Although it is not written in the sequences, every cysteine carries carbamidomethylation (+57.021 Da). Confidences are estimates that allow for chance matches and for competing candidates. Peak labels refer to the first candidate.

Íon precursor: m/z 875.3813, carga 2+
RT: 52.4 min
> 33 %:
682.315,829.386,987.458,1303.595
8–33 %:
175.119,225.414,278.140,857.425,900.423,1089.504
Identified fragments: 175.119 -> y1, 682.315 -> y6, 829.386 -> y7, 900.423 -> y8, 987.458 -> y9, 1303.595 -> y12
Sequence: ETSETNTSAFGTDSFR
ID confidence: high
Modifications: none
Elemental formula: C72H108N20O31
Matched intensity: 76%
Protein: non-specific serine/threonine protein kinase (A0A3Q7EH43)
Protein's organism: Solanum lycopersicum

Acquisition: Species: Solanum lycopersicum. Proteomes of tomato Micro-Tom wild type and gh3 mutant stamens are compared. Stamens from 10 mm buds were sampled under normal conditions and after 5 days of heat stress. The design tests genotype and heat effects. The digestion used trypsin. Measured on Q Exactive.